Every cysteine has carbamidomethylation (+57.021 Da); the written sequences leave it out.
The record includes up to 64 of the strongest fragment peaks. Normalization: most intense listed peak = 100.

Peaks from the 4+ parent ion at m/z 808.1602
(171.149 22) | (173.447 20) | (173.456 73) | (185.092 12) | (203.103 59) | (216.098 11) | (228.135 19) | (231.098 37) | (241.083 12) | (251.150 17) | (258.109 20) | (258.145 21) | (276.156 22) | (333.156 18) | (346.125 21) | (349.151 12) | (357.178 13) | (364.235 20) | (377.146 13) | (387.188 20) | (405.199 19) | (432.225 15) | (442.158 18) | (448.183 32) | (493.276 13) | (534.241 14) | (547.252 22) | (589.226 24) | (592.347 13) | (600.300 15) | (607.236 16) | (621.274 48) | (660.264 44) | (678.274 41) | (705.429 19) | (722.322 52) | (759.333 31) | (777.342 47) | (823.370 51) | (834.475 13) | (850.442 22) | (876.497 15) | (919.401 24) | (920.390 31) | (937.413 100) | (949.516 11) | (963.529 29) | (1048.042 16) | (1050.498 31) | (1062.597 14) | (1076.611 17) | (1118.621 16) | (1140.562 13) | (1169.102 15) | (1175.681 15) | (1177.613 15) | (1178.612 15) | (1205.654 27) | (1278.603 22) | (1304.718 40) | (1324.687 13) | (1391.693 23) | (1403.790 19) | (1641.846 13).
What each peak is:
- y8, 937.413
- y3 2+, 203.103
- y6, 722.322
- y7, 823.370
- y5, 621.274
- b8, 777.342
- b7-H2O, 660.264
- b7, 678.274
- b2, 231.098
- y9, 1050.498
- b8-H2O, 759.333
- y8-NH3, 920.390
- b6-H2O, 589.226
- y8-H2O, 919.401
- y12, 1391.693
- y11, 1278.603
- y2, 276.156
- y2-H2O, 258.145
- b3, 346.125
- y3-H2O, 387.188
- internal-IHL, 364.235
- internal-QE, 258.109
- internal-VQ, 228.135
- y3, 405.199
- internal-GGFA, 333.156
- b5-H2O, 442.158
- internal-IH, 251.150
- b6, 607.236
- y21 2+, 1177.613
- y21-NH3 2+, 1169.102
- y4, 534.241
- internal-DGGF, 377.146
- internal-HLIE, 493.276
- y14, 1641.846
- internal-VQE, 357.178
- internal-NT, 216.098
Peptide: TEDGGFAVVSGVQEVIHLIEVLNTTSEEEK
Confidence: confident
Elemental formula: C140H225N35O52
Mass error: +2.4 ppm
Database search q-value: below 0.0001
Protein's organism: Fusobacterium nucleatum
Neutral mass: 3228.612 Da
Order not fixed by the main ion series: T1-E2, G4-F6, S10-I16, H17-L18, E20-V21, E29-K30

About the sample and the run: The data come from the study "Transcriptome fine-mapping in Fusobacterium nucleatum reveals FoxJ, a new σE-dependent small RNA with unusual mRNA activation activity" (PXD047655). Sample organism: Fusobacterium nucleatum subsp. nucleatum ATCC 23726. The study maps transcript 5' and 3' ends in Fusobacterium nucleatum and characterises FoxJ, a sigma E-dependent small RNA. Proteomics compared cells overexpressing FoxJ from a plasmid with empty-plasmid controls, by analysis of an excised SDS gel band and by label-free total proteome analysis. The sample: strain: ATCC 23726; material: cells; genome: NZ_CP028109.1. The digest was prepared with trypsin. Acquisition: HCD on Orbitrap Fusion.